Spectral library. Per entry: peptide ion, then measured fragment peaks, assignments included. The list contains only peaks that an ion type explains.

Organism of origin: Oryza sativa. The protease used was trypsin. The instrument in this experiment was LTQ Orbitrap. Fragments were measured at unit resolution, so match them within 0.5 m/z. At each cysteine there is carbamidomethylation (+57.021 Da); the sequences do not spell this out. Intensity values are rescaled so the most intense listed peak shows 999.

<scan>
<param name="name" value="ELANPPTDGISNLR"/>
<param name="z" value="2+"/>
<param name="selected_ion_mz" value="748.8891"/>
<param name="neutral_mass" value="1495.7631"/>
<msms>
  <peak mz="1069.51" intensity="999" annotation="y10"/>
  <peak mz="535.31" intensity="833" annotation="y10++"/>
  <peak mz="592.21" intensity="162" annotation="y11++"/>
  <peak mz="489.30" intensity="138" annotation="y4"/>
  <peak mz="972.61" intensity="124" annotation="y9"/>
  <peak mz="659.47" intensity="115" annotation="y6"/>
  <peak mz="627.73" intensity="92" annotation="y12++"/>
  <peak mz="428.22" intensity="87" annotation="b4"/>
  <peak mz="1183.51" intensity="65" annotation="y11"/>
  <peak mz="774.47" intensity="46" annotation="y7"/>
  <peak mz="1008.31" intensity="41" annotation="b10"/>
  <peak mz="410.05" intensity="41" annotation="b4-H2O"/>
  <peak mz="838.23" intensity="37" annotation="b8"/>
  <peak mz="402.25" intensity="20" annotation="y3"/>
  <peak mz="1254.68" intensity="19" annotation="y12"/>
</msms>
</scan>
ID confidence: firm, 99%

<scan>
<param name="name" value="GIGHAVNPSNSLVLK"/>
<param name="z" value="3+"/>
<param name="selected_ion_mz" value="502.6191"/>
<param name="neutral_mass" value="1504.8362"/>
<msms>
  <peak mz="429.26" intensity="999" annotation="y8++"/>
  <peak mz="673.47" intensity="825" annotation="y6"/>
  <peak mz="649.39" intensity="817" annotation="b7"/>
  <peak mz="417.38" intensity="797" annotation="b9++"/>
  <peak mz="574.37" intensity="230" annotation="b12++"/>
  <peak mz="486.47" intensity="217" annotation="y9++"/>
  <peak mz="857.50" intensity="214" annotation="y8"/>
  <peak mz="535.30" intensity="209" annotation="b6"/>
  <peak mz="668.52" intensity="185" annotation="y13++"/>
  <peak mz="623.94" intensity="151" annotation="b13++"/>
  <peak mz="674.53" intensity="128" annotation="y6 isotope"/>
  <peak mz="373.65" intensity="111" annotation="b8++"/>
  <peak mz="559.38" intensity="102" annotation="y5"/>
  <peak mz="650.39" intensity="95" annotation="b7 isotope"/>
  <peak mz="474.25" intensity="95" annotation="b10++"/>
  <peak mz="760.43" intensity="90" annotation="y7"/>
</msms>
</scan>
ID confidence: firm, 99%

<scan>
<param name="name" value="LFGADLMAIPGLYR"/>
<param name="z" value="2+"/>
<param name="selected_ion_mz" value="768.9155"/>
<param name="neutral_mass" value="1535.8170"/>
<msms>
  <peak mz="605.41" intensity="999" annotation="y5"/>
  <peak mz="932.38" intensity="555" annotation="b9"/>
  <peak mz="789.44" intensity="340" annotation="y7"/>
  <peak mz="718.42" intensity="294" annotation="y6"/>
  <peak mz="920.49" intensity="245" annotation="y8"/>
  <peak mz="819.31" intensity="169" annotation="b8"/>
  <peak mz="748.31" intensity="160" annotation="b7"/>
  <peak mz="914.36" intensity="120" annotation="b9-H2O"/>
  <peak mz="801.40" intensity="95" annotation="b8-H2O"/>
  <peak mz="617.28" intensity="72" annotation="b6"/>
  <peak mz="1033.56" intensity="71" annotation="y9"/>
  <peak mz="1148.56" intensity="60" annotation="y10"/>
  <peak mz="486.25" intensity="52" annotation="b5-H2O"/>
  <peak mz="730.34" intensity="45" annotation="b7-H2O"/>
  <peak mz="1199.56" intensity="42" annotation="b12"/>
  <peak mz="599.29" intensity="35" annotation="b6-H2O"/>
  <peak mz="504.35" intensity="34" annotation="b5"/>
  <peak mz="1276.67" intensity="31" annotation="y12"/>
  <peak mz="712.30" intensity="30" annotation="y13++"/>
  <peak mz="338.33" intensity="26" annotation="y2"/>
  <peak mz="1362.56" intensity="22" annotation="b13"/>
  <peak mz="606.41" intensity="18" annotation="y5 isotope"/>
  <peak mz="933.45" intensity="18" annotation="b9 isotope"/>
</msms>
</scan>
ID confidence: firm, 99%

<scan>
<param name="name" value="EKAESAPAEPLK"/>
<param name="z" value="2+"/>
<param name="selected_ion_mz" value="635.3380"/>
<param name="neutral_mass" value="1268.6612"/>
<msms>
  <peak mz="626.47" intensity="999" annotation="precursor-H2O++"/>
  <peak mz="1012.36" intensity="178" annotation="y10"/>
  <peak mz="654.39" intensity="172" annotation="y6"/>
  <peak mz="812.36" intensity="118" annotation="y8"/>
  <peak mz="941.30" intensity="79" annotation="y9"/>
  <peak mz="598.20" intensity="72" annotation="b6-H2O"/>
  <peak mz="357.28" intensity="64" annotation="y3"/>
  <peak mz="725.42" intensity="55" annotation="y7"/>
  <peak mz="895.27" intensity="51" annotation="b9-H2O"/>
  <peak mz="913.30" intensity="46" annotation="b9"/>
  <peak mz="240.25" intensity="43" annotation="b2-H2O"/>
  <peak mz="570.91" intensity="42" annotation="y11++"/>
  <peak mz="440.25" intensity="29" annotation="b4-H2O"/>
  <peak mz="329.07" intensity="25" annotation="b3"/>
  <peak mz="616.31" intensity="24" annotation="b6"/>
  <peak mz="1013.53" intensity="23" annotation="y10 isotope"/>
  <peak mz="655.40" intensity="19" annotation="y6 isotope"/>
  <peak mz="813.50" intensity="18" annotation="y8 isotope"/>
  <peak mz="599.34" intensity="17" annotation="b6-H2O isotope"/>
  <peak mz="942.31" intensity="13" annotation="y9 isotope"/>
</msms>
</scan>
ID confidence: firm, 99%

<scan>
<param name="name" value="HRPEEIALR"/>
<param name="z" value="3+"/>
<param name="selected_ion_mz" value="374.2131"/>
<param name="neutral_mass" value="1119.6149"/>
<msms>
  <peak mz="325.36" intensity="999" annotation="b5++"/>
  <peak mz="359.28" intensity="861" annotation="y3"/>
  <peak mz="492.42" intensity="776" annotation="y8++"/>
  <peak mz="472.30" intensity="550" annotation="y4"/>
  <peak mz="417.20" intensity="463" annotation="b7++"/>
  <peak mz="294.08" intensity="459" annotation="b2"/>
  <peak mz="414.51" intensity="433" annotation="y7++"/>
  <peak mz="175.19" intensity="386" annotation="y1"/>
  <peak mz="601.27" intensity="340" annotation="y5"/>
  <peak mz="649.23" intensity="337" annotation="b5"/>
  <peak mz="260.59" intensity="304" annotation="b4++"/>
  <peak mz="474.08" intensity="260" annotation="b8++"/>
  <peak mz="288.30" intensity="250" annotation="y2"/>
  <peak mz="381.81" intensity="204" annotation="b6++"/>
  <peak mz="833.33" intensity="127" annotation="b7"/>
  <peak mz="365.71" intensity="117" annotation="y6++"/>
  <peak mz="147.56" intensity="92" annotation="b2++"/>
</msms>
</scan>
ID confidence: firm, 99%

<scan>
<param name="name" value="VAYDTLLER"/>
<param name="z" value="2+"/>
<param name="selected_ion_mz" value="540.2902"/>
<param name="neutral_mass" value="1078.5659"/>
<msms>
  <peak mz="909.43" intensity="999" annotation="y7"/>
  <peak mz="530.37" intensity="491" annotation="y4"/>
  <peak mz="746.35" intensity="282" annotation="y6"/>
  <peak mz="455.35" intensity="243" annotation="y7++"/>
  <peak mz="417.20" intensity="225" annotation="y3"/>
  <peak mz="631.45" intensity="158" annotation="y5"/>
  <peak mz="891.42" intensity="113" annotation="y7-H2O"/>
  <peak mz="776.17" intensity="92" annotation="b7"/>
  <peak mz="171.07" intensity="90" annotation="b2"/>
  <peak mz="304.37" intensity="90" annotation="y2"/>
  <peak mz="446.18" intensity="89" annotation="y7-H2O++"/>
  <peak mz="980.45" intensity="87" annotation="y8"/>
  <peak mz="663.38" intensity="63" annotation="b6"/>
  <peak mz="905.23" intensity="63" annotation="b8"/>
  <peak mz="449.13" intensity="51" annotation="b4"/>
  <peak mz="175.25" intensity="34" annotation="y1"/>
  <peak mz="513.35" intensity="31" annotation="y4-NH3"/>
  <peak mz="334.02" intensity="25" annotation="b3"/>
</msms>
</scan>
ID confidence: firm, 99%